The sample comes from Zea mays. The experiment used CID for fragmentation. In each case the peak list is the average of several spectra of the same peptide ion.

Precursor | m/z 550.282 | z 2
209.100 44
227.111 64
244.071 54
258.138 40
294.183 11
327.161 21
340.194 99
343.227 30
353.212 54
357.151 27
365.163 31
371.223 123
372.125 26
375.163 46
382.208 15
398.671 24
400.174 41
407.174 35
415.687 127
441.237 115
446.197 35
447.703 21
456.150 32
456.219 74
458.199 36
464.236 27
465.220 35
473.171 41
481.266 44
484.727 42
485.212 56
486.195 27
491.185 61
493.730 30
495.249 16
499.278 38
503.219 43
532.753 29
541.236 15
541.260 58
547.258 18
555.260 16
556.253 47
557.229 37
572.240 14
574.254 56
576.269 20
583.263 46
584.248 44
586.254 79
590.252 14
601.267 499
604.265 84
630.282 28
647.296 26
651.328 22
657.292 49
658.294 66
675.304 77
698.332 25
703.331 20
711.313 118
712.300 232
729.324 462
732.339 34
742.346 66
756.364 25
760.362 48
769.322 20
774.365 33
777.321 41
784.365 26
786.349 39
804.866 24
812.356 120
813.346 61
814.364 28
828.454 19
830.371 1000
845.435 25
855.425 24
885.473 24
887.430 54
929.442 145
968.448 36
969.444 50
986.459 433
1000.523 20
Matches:
1) LGVTQC(cam)TIAH: 0.99
PTMs: carbamidomethylation on C6 | Theoretical neutral mass: 1098.5492 Da | From protein: Sucrose synthase 1 (SH-1, P04712)
Assigned peaks: 830.371 = y7 | 601.267 = y5 | 729.324 = y6 | 986.459 = y9 | 712.300 = y6-NH3 | 929.442 = y8 | 415.687 = y7++ | 371.223 = b4 | 812.356 = y7-H2O | 711.313 = y6-H2O | 441.237 = y4 | 340.194 = y3 | 456.219 = y8-H2O++ | 742.346 = b7-H2O | 227.111 = y2 | 813.346 = y7-NH3 | 491.185 = internal TQC(cam)T | 541.260 = p-H2O++ | 485.212 = y9-NH3++ | 353.212 = b4-H2O | 969.444 = y9-NH3 | 760.362 = b7 | 375.163 = internal C(cam)TI | 583.263 = y5-H2O | 481.266 = b5-H2O | 209.100 = y2-H2O | 503.219 = internal QC(cam)TI | 484.727 = y9-H2O++ | 258.138 = internal GVT | 499.278 = b5 | 968.448 = y9-H2O | 407.174 = y7-NH3++ | 465.220 = y8++ | 446.197 = internal C(cam)TIA | 365.163 = y6++ | 343.227 = a4 | 493.730 = y9++ | 357.151 = internal C(cam)TI-H2O | 855.425 = b8-H2O